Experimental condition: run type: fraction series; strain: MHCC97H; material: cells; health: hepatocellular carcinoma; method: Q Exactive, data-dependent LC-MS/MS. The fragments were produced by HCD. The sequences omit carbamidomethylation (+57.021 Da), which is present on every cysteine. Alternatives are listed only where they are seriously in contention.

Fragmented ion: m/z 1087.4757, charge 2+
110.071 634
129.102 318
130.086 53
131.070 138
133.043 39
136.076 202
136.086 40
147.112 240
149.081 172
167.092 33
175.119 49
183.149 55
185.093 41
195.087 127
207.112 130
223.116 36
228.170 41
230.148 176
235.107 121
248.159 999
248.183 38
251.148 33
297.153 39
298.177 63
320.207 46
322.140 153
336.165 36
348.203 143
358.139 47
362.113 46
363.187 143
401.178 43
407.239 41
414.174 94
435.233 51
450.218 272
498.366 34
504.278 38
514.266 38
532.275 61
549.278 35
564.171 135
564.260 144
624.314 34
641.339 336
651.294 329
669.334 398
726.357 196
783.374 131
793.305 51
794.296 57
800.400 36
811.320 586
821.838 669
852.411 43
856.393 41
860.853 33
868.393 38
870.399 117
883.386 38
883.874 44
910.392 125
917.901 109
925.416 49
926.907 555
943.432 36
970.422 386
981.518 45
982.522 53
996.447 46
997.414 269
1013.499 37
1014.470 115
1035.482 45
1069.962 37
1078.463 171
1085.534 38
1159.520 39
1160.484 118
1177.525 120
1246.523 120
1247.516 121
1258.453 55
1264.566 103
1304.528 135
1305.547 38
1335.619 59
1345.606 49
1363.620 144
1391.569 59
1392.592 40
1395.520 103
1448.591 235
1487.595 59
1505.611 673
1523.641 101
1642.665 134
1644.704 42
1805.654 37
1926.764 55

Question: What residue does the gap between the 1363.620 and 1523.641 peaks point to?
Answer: The step is 160.021; cysteine (C) with carbamidomethylation has residue mass 160.031 and matches it.

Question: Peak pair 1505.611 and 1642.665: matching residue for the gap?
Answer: The step is 137.054; histidine (H) has residue mass 137.059 and matches it.

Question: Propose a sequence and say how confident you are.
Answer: {"AYSPLHGGSGSYSVCSNSDTK": "99%"}

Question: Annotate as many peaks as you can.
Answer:
H immonium	110.071
y1-H2O	129.102
y1-NH3	130.086
C(cam) immonium	133.043
Y immonium	136.076
y1	147.112
internal HG-CO	167.092
internal SP	185.093
internal HG	195.087
a2	207.112
y2-H2O	230.148
b2	235.107
y2	248.159
internal LH	251.148
internal SPL	298.177
b3	322.140
internal PLH	348.203
internal CSN	362.113
y3	363.187
b4-H2O	401.178
internal SPLH	435.233
y4	450.218
a5	504.278
b5-H2O	514.266
b5	532.275
internal PLHGGS	549.278
y5	564.260
a6	641.339
y6	651.294
b6	669.334
b7	726.357
b8	783.374
y7-H2O	793.305
y7-NH3	794.296
y7	811.320
y16++	821.838
b9	870.399
y8	910.392
y18-H2O++	917.901
y18++	926.907
y19++	970.422
b11-H2O	996.447
y9	997.414
b11	1014.470
parent-H2O++	1078.463
b12-H2O	1159.520
y10	1160.484
b12	1177.525
y11	1247.516
b13	1264.566
y12	1304.528
b14-H2O	1345.606
b14	1363.620
y13	1391.569
y14	1448.591
y15-H2O	1487.595
y15	1505.611
b15	1523.641
y16	1642.665
b19	1926.764

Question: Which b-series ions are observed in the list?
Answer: b2, b3, b5, b6, b7, b8, b9, b11, b12, b13, b14, b15 and b19.

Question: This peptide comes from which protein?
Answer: Store-operated calcium entry-associated regulatory factor (SARAF, Q96BY9), residues 306 to 326.

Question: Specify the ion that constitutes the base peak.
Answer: Peak at m/z 248.159, assigned y2: the last 2 residues (TK), charge 1+.